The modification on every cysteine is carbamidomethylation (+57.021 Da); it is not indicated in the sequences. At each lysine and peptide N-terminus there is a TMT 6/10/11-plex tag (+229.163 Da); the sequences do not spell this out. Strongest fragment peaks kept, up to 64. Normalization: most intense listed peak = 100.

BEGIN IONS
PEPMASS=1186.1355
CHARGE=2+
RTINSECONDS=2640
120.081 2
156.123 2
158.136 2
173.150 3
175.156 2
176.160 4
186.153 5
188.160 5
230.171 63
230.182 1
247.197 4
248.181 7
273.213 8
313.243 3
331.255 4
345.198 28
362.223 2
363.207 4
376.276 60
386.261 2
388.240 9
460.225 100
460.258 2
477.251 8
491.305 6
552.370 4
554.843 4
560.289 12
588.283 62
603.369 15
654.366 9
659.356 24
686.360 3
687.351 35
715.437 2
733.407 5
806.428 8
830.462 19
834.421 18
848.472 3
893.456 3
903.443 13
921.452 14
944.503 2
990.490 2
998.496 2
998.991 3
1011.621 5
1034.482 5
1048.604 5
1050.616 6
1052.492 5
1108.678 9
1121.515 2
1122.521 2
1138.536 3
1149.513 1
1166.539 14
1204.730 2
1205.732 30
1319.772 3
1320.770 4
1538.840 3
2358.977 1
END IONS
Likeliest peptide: DDQVFSMNPPKYDK
Confidence in the match: very high
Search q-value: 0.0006; Protein match: Myosin-4 (Myh4, Q5SX39); Position in protein: 74-87; Taxon: Mus musculus; Observed mass: 2370.256 Da
Fragment annotation: 376.276: y1 +K, 491.305: y2 +D, 654.366: y3 +Y, 1011.621: y4 +K, 1108.678: y5 +P, 1205.732: y6 +P, 1319.772: y7 +N, 345.198: b1 +D, 460.225: b2 +D, 588.283: b3 +Q, 687.351: b4 +V, 834.421: b5 +F, 921.452: b6 +S, 1052.492: b7 +M, 1166.539: b8 +N, 998.496: b13^2+, 903.443: b6-H2O, 1034.482: b7-H2O, 1149.513: b8-NH3, 560.289: a3, 659.356: a4, 806.428: a5, 893.456: a6, 1138.536: a8, 552.370: int PPK, 715.437: int PPKY, 733.407: int PKYD, 830.462: int PPKYD, 120.081: imm(F), 230.171: cleaved tag, 998.991: b13^2+ isotope, 1320.770: y7 isotope

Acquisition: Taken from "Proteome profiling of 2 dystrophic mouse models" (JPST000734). The sample was obtained from Mus musculus. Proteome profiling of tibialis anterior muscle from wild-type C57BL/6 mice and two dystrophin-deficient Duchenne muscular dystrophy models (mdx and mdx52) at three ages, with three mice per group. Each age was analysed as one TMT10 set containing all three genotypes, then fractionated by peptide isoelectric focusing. Experimental condition: strain: C57BL/6 background; material: tibialis anterior muscle; health: mixed: healthy and Duchenne muscular dystrophy models; time: 16 weeks of age; multiplexed genotypes: wild type, mdx, mdx52 (3 mice each); fraction: IEF fraction 38. Proteins were subjected to digestion with trypsin. Instrument = Q Exactive; fragmentation = HCD.